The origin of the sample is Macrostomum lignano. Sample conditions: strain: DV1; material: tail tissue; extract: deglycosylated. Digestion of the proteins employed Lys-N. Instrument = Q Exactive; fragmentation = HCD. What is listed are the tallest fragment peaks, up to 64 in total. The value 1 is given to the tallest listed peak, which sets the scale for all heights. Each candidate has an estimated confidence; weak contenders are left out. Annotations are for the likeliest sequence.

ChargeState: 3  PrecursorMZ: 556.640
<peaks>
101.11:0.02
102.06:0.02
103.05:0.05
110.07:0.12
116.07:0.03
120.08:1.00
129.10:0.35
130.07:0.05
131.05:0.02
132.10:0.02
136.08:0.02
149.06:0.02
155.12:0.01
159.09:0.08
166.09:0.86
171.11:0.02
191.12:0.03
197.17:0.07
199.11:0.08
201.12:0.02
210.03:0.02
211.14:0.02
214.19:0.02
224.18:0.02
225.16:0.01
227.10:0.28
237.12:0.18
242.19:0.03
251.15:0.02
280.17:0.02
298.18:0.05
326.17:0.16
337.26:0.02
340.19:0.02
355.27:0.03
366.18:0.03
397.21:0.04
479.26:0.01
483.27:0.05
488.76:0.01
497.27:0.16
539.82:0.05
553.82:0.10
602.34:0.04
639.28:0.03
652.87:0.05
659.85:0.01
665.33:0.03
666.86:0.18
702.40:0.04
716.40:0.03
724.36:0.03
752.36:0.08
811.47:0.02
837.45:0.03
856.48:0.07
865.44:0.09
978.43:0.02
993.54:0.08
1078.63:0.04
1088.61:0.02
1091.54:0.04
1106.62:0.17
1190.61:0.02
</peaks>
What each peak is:
166.09 y(1) +F
237.12 y(2) +A
242.19 b(2) +KI
355.27 b(3) +L
856.48 b(8)
993.54 b(9) +H
497.27 b(9)^2
1106.62 b(10) +L
553.82 b(10)^2
602.34 b(11)^2 +P
666.86 b(12)^2 +E
716.40 b(13)^2 +V
224.18 b(2)-18
225.16 b(2)-17
337.26 b(3)-18
488.76 b(9)-17^2
1088.61 b(10)-18
101.11 a(1)
214.19 a(2)
1078.63 a(10)
171.11 int VA
199.11 int PE-28
201.12 int LS
211.14 int LP
227.10 int PE
251.15 int HL
326.17 int PEV
340.19 int LPE
366.18 int LDH
397.21 int PEVA
479.26 int LDHL
102.06 E immonium
110.07 H immonium
120.08 F immonium
Interpretation: KILSGELDHLPEVAF (confidence 0.99)
Modified residues: none; Chemical formula: C77H122N18O23; Calculated monoisotopic mass: 1666.8930 Da; Explained intensity: 73%; Bonds covered: 9 of 14; Observed mass: 1666.898 Da; Specificity: one end was not made by the enzyme